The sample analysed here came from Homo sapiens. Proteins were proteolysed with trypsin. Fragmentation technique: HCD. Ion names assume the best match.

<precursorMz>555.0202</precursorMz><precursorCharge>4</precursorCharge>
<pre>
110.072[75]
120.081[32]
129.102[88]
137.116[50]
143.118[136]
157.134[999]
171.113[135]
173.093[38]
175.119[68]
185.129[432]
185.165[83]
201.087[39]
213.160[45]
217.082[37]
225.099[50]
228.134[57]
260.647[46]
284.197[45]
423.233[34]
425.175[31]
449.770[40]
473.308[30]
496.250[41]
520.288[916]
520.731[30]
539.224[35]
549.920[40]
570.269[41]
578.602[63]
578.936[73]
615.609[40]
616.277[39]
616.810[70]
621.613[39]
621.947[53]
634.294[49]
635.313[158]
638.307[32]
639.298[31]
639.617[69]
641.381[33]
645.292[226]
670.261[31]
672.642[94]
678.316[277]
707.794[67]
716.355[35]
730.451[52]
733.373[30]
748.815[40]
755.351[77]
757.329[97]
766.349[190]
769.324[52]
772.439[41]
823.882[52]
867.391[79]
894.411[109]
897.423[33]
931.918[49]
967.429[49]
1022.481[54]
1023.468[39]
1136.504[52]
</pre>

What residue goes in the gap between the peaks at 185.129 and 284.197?
Difference 99.068, in line with valine (V) (residue mass 99.068).

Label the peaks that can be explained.
175.119: y1 +R; 423.233: y3 +FT; 520.288: y4 +P; 260.647: y4++; 635.313: y5 +D; 766.349: y6 +M; 894.411: y7 +Q; 1022.481: y8 +Q; 1136.504: y9 +N; 755.351: y12++ +NMK; 823.882: y13++ +H; 867.391: y14++ +S; 578.602: y14+++; 931.918: y15++ +E; 621.613: y15+++; 967.429: y16++ +A; 645.292: y16+++; 678.316: y17+++ +V; 185.129: b2 +AL; 284.197: b3 +V; 157.134: a2; 143.118: VA-CO internal; 171.113: VA internal; 173.093: AE-CO internal; 185.165: LV-CO internal; 201.087: AE internal; 213.160: LV internal; 217.082: ES internal; 225.099: SH internal; 425.175: AESH internal; 110.072: imm. H; 120.081: imm. F; 578.936: y14+++ 13C; 621.947: y15+++ 13C

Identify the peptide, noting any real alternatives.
{"ALVAESHNMKNQQMDPFTR": 0.99}

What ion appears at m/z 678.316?
Ion y17+++ is the peak at m/z 678.316: the last 17 residues (VAESHNMKNQQMDPFTR), charge 3+.

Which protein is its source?
RNA polymerase-associated protein RTF1 homolog (RTF1, Q92541), residues 578 to 596.

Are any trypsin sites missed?
After K10; 1 in total.